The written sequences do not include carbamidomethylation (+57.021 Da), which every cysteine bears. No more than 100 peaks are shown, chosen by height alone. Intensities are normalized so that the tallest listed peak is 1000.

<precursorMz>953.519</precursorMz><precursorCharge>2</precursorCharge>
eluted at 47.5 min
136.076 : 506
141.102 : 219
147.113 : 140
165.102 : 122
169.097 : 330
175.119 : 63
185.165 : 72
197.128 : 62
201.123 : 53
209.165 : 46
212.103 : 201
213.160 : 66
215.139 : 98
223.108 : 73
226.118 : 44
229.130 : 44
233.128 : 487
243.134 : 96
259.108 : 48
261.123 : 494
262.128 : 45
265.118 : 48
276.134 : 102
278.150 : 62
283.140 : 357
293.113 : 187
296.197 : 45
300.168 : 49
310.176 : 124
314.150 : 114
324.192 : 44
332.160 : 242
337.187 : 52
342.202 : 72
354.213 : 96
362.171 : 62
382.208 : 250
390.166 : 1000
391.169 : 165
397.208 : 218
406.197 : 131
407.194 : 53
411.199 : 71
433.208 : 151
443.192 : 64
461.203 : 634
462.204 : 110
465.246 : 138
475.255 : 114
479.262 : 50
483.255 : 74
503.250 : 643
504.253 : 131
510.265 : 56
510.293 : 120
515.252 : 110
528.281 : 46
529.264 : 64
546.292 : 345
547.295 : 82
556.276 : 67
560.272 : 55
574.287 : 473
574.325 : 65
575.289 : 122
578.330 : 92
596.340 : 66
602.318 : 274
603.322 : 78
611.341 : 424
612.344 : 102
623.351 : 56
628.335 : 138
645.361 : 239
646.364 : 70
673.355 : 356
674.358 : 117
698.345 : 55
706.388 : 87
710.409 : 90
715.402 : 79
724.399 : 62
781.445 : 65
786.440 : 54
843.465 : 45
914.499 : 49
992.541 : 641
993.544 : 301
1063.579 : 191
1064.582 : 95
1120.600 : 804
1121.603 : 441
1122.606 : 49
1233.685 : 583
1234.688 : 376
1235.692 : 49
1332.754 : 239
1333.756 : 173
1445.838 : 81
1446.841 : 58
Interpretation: APYELVIGAPNAVTLSYK (99%)
Modified residues: none
Matched intensity: 87%
Backbone bonds with an ion: 15 of 17
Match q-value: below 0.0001
Neutral mass: 1905.023 Da
Explained peaks: 136.076 (imm. Y), 141.102 (a2), 147.113 (y1), 169.097 (b2), 185.165 (internal LV-CO), 197.128 (internal TL-H2O), 201.123 (internal VT), 212.103 (internal PN), 213.160 (internal LV), 215.139 (internal TL), 226.118 (internal GAP), 233.128 (internal PY-CO), 243.134 (internal EL), 261.123 (internal PY), 262.128 (internal PY+i), 265.118 (internal YE-CO), 283.140 (internal APN), 293.113 (internal YE), 310.176 (y2), 314.150 (b3-H2O), 324.192 (internal ELV-H2O), 332.160 (b3), 342.202 (internal ELV), 382.208 (internal PNAV), 390.166 (internal PYE), 391.169 (internal PYE+i), 397.208 (y3), 406.197 (internal YEL), 433.208 (a4), 443.192 (b4-H2O), 461.203 (b4), 462.204 (b4+i), 483.255 (internal PNAVT), 503.250 (internal PYEL), 504.253 (internal PYEL+i), 510.293 (y4), 546.292 (a5), 547.295 (a5+i), 556.276 (b5-H2O), 574.287 (b5), 575.289 (b5+i), 596.340 (internal PNAVTL), 602.318 (internal PYELV), 603.322 (internal PYELV+i), 611.341 (y5), 612.344 (y5+i), 645.361 (a6), 646.364 (a6+i), 673.355 (b6), 674.358 (b6+i), 710.409 (y6), 715.402 (internal PYELVI), 781.445 (y7), 786.440 (b7), 843.465 (b8), 914.499 (b9), 992.541 (y9), 993.544 (y9+i), 1063.579 (y10), 1064.582 (y10+i), 1120.600 (y11), 1121.603 (y11+i), 1122.606 (y11+2i), 1233.685 (y12), 1234.688 (y12+i), 1235.692 (y12+2i), 1332.754 (y13), 1333.756 (y13+i), 1445.838 (y14), 1446.841 (y14+i)

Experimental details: The biological material was derived from Aliivibrio salmonicida LFI1238. The sample: strain: LFI1238; medium: minimal medium with 1% beta-chitin as sole carbon source; time: mid-exponential phase. Protein cleavage by trypsin. Peptides were fragmented with HCD and the spectra were recorded on Q Exactive.